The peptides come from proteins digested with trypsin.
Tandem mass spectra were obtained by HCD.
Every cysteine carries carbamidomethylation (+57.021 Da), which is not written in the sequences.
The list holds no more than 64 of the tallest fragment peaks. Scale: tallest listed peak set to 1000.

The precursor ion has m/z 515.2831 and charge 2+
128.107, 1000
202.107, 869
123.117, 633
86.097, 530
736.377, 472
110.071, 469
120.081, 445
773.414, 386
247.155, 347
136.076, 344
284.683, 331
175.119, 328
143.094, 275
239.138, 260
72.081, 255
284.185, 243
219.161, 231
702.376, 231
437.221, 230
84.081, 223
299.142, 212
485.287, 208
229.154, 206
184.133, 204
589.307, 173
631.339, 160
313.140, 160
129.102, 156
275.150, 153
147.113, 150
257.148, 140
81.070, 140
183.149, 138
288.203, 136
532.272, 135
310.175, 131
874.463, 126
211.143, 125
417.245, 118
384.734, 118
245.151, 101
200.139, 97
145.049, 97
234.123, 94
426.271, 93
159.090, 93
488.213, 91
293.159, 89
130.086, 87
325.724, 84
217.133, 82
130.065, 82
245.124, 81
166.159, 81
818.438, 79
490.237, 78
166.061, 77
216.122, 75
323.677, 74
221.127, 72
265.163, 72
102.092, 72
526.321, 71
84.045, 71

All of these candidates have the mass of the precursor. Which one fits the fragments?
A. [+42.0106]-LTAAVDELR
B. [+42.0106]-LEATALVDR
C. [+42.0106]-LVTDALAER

Option A: [+42.0106]-LTAAVDELR.

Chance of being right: 85%
Interpreted peaks: [(72.08, "V immonium"), (84.05, "E-H2O immonium"), (86.10, "L/I immonium"), (128.11, "a1"), (175.12, "y1"), (229.15, "a2"), (239.14, "b2-H2O"), (257.15, "b2"), (288.20, "y2"), (310.18, "b3-H2O"), (417.25, "y3"), (532.27, "y4"), (631.34, "y5"), (702.38, "y6"), (773.41, "y7"), (874.46, "y8")]